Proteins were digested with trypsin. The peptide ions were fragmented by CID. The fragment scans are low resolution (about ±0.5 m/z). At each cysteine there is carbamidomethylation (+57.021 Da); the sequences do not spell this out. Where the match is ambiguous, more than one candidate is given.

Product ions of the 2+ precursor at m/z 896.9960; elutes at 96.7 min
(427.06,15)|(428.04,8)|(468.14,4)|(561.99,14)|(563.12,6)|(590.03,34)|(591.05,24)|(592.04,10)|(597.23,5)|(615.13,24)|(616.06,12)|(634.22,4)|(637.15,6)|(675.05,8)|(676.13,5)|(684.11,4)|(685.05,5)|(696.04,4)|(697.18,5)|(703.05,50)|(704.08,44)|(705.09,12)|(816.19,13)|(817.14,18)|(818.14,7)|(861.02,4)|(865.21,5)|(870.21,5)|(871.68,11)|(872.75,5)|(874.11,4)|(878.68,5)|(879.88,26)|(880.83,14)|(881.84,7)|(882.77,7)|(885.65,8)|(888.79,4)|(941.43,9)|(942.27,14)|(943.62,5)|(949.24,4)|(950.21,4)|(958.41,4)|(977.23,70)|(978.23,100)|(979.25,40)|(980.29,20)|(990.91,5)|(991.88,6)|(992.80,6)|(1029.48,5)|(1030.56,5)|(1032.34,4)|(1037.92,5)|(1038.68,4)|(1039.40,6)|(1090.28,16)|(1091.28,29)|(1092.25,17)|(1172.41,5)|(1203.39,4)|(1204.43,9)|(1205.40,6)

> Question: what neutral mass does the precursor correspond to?
The m/z less the proton mass (1.00728), all multiplied by 2, is 1791.977 Da.

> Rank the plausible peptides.
[Gln->pyro-Glu]-QLSDYIIPALVEALHK
Confidence in the match: 99%

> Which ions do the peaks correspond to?
| m/z | ion |
|---|---|
| 427.06 | b4 |
| 468.14 | y4 |
| 561.99 | a5 |
| 590.03 | b5 |
| 597.23 | y5 |
| 685.05 | b6-H2O |
| 696.04 | y6 |
| 703.05 | b6 |
| 816.19 | b7 |
| 977.23 | y9 |
| 1090.28 | y10 |

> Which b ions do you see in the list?
b4, b5, b6 and b7.